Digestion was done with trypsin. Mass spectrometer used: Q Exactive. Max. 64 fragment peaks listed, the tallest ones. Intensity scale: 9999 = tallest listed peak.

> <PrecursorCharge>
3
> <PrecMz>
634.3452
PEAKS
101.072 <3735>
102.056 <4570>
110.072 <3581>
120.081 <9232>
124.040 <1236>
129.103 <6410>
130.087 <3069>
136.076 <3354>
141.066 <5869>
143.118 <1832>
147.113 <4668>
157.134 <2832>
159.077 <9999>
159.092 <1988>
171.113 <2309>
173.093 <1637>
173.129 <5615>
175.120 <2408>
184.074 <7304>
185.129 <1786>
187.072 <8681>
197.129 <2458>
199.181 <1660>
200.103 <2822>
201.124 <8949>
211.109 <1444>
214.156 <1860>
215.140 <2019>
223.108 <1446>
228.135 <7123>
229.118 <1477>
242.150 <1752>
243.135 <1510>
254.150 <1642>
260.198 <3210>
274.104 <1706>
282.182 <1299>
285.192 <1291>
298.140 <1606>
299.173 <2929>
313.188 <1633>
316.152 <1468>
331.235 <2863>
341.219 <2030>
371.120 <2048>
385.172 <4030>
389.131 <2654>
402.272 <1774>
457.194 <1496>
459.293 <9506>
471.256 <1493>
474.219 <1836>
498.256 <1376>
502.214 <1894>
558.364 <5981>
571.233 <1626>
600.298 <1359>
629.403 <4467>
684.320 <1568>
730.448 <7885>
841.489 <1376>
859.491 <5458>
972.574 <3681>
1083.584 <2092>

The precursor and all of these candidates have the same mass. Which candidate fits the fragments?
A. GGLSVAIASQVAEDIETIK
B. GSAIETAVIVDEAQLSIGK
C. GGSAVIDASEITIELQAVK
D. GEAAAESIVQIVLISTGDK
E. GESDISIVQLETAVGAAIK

GESDISIVQLETAVGAAIK, candidate E. For the b and y ions, the match counts are 3 for A, 1 for B, 3 for C, 2 for D and 14 for E.

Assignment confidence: very high, 99%
Annotation:
- imm. Q, 101.072
- imm. E, 102.056
- y1-H2O, 129.103
- y1-NH3, 130.087
- int(AV-CO), 143.118
- y1, 147.113
- int(AI-CO), 157.134
- a2, 159.077
- int(AV), 171.113
- int(TA), 173.093
- int(IS-CO), 173.129
- int(AI), 185.129
- b2, 187.072
- int(GAA), 200.103
- int(IS), 201.124
- int(QL-CO), 214.156
- int(LE-CO), 215.140
- int(VQ), 228.135
- int(DI), 229.118
- int(QL), 242.150
- int(LE), 243.135
- y2, 260.198
- b3, 274.104
- int(SDI-H2O), 298.140
- int(AVGA), 299.173
- int(GAAI), 313.188
- int(SDI), 316.152
- y3, 331.235
- int(IVQ), 341.219
- b4-H2O, 371.120
- b4, 389.131
- y4, 402.272
- y5, 459.293
- a5, 474.219
- b5, 502.214
- y6, 558.364
- b6-H2O, 571.233
- y7, 629.403
- b7-H2O, 684.320
- y8, 730.448
- y9, 859.491
- y10, 972.574